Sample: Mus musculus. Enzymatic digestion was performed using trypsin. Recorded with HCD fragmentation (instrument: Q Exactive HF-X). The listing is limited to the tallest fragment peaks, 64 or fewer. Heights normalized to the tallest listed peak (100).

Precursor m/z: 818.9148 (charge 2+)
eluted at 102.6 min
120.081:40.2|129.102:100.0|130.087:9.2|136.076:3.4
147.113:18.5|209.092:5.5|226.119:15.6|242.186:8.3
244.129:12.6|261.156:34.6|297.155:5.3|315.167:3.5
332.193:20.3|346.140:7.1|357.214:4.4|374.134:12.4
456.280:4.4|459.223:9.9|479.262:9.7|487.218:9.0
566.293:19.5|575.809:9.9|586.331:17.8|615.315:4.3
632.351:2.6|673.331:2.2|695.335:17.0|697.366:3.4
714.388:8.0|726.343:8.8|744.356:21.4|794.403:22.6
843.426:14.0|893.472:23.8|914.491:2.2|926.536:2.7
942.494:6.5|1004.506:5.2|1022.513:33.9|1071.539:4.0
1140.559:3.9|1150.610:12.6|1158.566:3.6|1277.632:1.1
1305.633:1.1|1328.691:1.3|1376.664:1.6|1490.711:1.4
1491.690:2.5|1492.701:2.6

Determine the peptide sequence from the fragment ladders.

A neutral mass of 1635.815 Da follows from the precursor at m/z 818.9148 with charge 2+.

y ions in order from the C-terminus, measured from water plus a proton (19.018):
y1 147.113: +128.095 = K
y2 261.156: +114.043 = N
y3 332.193: +71.037 = A
y4 479.262: +147.069 = F
y5 566.293: +87.031 = S
y6 695.335: +129.042 = E
y7 794.403: +99.068 = V
y8 893.472: +99.069 = V
y9 1022.513: +129.041 = E
y10 1150.610: +128.097 = K
Remaining mass between the last y ion and MH+: 486.21 = an unresolved gap

b series, read from the N-terminus, beginning at a proton (1.007):
b ion 374.134: +373.127 = an unresolved gap
b ion 487.218: +113.084 = L/I
b ion 615.315: +128.097 = K
b ion 744.356: +129.041 = E
b ion 843.426: +99.070 = V
b ion 942.494: +99.068 = V
b ion 1071.539: +129.045 = E
b ion 1158.566: +87.027 = S
b ion 1305.633: +147.067 = F
b ion 1376.664: +71.031 = A
b ion 1490.711: +114.047 = N
Taking water and the last b ion from MH+ leaves 128.10 = K

That gives {373.127}LKEVVESFANK; these steps do not settle the rest. Any L could be I.

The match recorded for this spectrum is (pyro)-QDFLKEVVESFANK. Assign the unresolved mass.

The gap of 373.127 is (pyro)-QDF, calculated 373.127.
Peptide mass: 1635.814 Da (calculated).

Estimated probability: 99%
Annotation: y1 147.113; y2 261.156; y3 332.193; y4 479.262; y5 566.293; y6 695.335; y7 794.403; y8 893.472; y9 1022.513; y10 1150.610; y10^2+ 575.809; y11^2+ 632.351; b3 374.134; b4 487.218; b5 615.315; b6 744.356; b7 843.426; b8 942.494; b9 1071.539; b10 1158.566; b11 1305.633; b12 1376.664; b13 1490.711; y1-H2O 129.102; y1-NH3 130.087; y2-NH3 244.129; y3-NH3 315.167; y9-H2O 1004.506; y12-NH3^2+ 697.366; b6-H2O 726.343; b10-H2O 1140.559; a3 346.140; a4 459.223; int LK 242.186; int KEV 357.214; int KEVV 456.280; imm F 120.081